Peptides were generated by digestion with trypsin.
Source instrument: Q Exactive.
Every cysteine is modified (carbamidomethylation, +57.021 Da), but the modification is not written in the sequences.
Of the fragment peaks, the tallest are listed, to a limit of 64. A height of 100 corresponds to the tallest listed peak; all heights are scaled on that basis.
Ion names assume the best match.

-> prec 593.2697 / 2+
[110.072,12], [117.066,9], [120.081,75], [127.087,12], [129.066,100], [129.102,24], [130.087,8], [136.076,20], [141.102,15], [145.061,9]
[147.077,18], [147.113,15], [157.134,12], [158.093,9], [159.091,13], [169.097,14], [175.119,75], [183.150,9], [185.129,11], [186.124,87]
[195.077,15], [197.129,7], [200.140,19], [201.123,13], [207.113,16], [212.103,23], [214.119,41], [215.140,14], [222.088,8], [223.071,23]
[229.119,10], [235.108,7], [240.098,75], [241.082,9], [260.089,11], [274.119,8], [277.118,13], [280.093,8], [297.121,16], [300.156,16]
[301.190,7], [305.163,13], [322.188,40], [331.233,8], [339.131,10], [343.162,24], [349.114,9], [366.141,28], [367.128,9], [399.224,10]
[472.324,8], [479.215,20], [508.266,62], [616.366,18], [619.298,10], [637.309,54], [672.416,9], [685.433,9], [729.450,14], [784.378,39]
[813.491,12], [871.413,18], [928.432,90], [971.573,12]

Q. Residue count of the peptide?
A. 9 residues long.

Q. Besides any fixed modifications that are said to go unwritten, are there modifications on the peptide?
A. Modifications to report: none.

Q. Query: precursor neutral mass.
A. It is 1184.525 Da, since (m/z − 1.00728) × 2 gives that value.

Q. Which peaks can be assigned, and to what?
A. 175.119 is y1, 322.188 is y2, 508.266 is y3, 637.309 is y4, 784.378 is y5, 871.413 is y6, 928.432 is y7, 158.093 is y1-NH3, 305.163 is y2-NH3, 619.298 is y4-H2O, 240.098 is b2-H2O, 241.082 is b2-NH3, 297.121 is b3-H2O, 117.066 is GS-CO internal, 145.061 is GS internal, 207.113 is SF-CO internal, 235.108 is SF internal, 277.118 is FE internal, 120.081 is imm F, 159.091 is imm W

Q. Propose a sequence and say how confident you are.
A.
1. EQGSFEWFR, 0.99

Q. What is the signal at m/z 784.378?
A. Assignment for m/z 784.378: y5, i.e. the last 5 residues (FEWFR), charge 1+.